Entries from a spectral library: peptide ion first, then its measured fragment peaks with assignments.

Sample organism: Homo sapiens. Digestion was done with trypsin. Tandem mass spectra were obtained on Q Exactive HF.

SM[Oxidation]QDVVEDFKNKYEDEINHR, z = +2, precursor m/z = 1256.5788
mz=1225.085 rel=100
mz=1216.576 rel=24
mz=668.351 rel=18 assignment=y5
mz=175.120 rel=18 assignment=y1
mz=1248.578 rel=17
mz=1593.791 rel=14
mz=1318.625 rel=12 assignment=y10 iso1
mz=1076.491 rel=12 assignment=y8 iso1
mz=1018.505 rel=12
mz=1216.081 rel=11
mz=1075.488 rel=10 assignment=y8
mz=1837.863 rel=10
mz=1317.623 rel=10 assignment=y10
mz=1708.820 rel=9
mz=478.162 rel=8 assignment=b4
mz=1248.087 rel=8
mz=1446.726 rel=7 assignment=y11 iso1
mz=1224.599 rel=7
mz=577.231 rel=7 assignment=b5
mz=1936.933 rel=7
mz=1592.795 rel=7 assignment=y12
mz=1203.577 rel=7 assignment=y9
mz=912.421 rel=6 assignment=y7
mz=414.163 rel=6 assignment=b4-64
mz=968.969 rel=6
mz=426.223 rel=6 assignment=y3
mz=783.377 rel=6 assignment=y6
mz=136.178 rel=5
mz=1445.714 rel=5 assignment=y11
mz=539.309 rel=5 assignment=y4
mz=136.122 rel=5
mz=513.231 rel=5 assignment=b5-64
mz=235.076 rel=5 assignment=b2
mz=312.178 rel=5 assignment=y2
mz=1226.550 rel=4
mz=1709.796 rel=4
mz=139.734 rel=4
mz=1131.533 rel=4 assignment=b10-64
mz=1140.045 rel=4
mz=1239.572 rel=4
mz=1207.564 rel=4
mz=919.433 rel=4
mz=797.399 rel=4
mz=1018.003 rel=4 assignment=y16(2+)
mz=549.233 rel=4 assignment=a5
mz=1076.022 rel=3
mz=1836.866 rel=3 assignment=y14
mz=1781.816 rel=3
mz=1707.855 rel=3
mz=139.678 rel=3
mz=244.093 rel=3
mz=343.163 rel=3 assignment=QDV internal
mz=1447.709 rel=3
mz=1301.600 rel=3
mz=1019.491 rel=3
mz=676.301 rel=3 assignment=b6
mz=1182.562 rel=3
mz=1009.998 rel=2
mz=129.103 rel=2
mz=1374.680 rel=2
mz=363.133 rel=2 assignment=b3
mz=1819.816 rel=2 assignment=y14-17
mz=559.223 rel=2 assignment=b5-18
mz=485.235 rel=2
Est. probability: 0.99